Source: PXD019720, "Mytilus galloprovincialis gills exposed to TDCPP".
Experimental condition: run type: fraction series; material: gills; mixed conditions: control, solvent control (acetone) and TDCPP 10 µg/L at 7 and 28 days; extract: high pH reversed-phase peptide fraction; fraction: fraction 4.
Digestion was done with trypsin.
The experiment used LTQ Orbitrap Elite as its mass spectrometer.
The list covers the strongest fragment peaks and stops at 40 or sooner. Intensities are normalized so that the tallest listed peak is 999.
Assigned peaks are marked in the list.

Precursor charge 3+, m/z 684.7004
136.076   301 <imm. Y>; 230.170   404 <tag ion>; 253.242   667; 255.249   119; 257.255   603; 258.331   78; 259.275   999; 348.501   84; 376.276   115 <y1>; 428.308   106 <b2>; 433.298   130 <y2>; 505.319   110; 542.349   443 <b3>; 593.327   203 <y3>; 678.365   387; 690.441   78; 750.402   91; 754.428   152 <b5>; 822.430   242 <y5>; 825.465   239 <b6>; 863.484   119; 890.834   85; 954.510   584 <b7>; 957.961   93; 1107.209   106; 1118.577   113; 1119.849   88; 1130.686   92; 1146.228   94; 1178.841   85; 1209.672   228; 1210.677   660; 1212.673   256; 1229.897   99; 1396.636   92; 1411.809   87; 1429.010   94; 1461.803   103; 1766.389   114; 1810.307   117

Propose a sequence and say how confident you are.
[+229.1629]-VVNPDAEYLTQC[+57.0215]GK[+229.1629] - almost certain, 99%

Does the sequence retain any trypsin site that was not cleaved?
No.

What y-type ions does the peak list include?
y1, y2, y3 and y5.

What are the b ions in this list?
b2, b3, b5, b6 and b7.

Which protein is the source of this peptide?
Uncharacterized protein (AM593_06111, A0A3L5TR23), residues 19 to 32.